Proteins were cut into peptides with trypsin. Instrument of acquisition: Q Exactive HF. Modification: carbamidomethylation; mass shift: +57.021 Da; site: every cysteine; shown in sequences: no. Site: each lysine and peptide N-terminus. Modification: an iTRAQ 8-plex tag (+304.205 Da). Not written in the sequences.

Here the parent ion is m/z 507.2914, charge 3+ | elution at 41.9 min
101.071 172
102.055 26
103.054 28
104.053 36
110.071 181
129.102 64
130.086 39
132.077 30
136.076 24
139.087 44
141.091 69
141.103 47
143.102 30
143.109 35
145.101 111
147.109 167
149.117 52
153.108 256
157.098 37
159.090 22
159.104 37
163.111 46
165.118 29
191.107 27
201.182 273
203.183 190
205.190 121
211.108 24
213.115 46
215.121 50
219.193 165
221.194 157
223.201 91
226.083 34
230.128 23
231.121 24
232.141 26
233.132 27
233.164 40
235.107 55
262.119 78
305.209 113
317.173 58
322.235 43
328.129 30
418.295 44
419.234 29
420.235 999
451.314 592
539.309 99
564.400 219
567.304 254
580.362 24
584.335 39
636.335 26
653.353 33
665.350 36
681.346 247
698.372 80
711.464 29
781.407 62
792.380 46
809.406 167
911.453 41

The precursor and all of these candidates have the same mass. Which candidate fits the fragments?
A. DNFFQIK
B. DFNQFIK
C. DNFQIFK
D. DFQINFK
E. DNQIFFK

Option: B; peptide: DFNQFIK. The counts of b and y ions that match are 4 for A, 7 for B, 5 for C, 3 for D and 2 for E.

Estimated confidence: 0.99
Annotated peaks: Imm-Q (101.07), internal FN (262.12), cleaved tag (305.21), b1+ (420.24), y1+ (451.31), a2+ (539.31), y2+ (564.40), b2+ (567.30), a3+ (653.35), b3+ (681.35), y3+ (711.46), a4+ (781.41), b4-NH3+ (792.38), b4+ (809.41)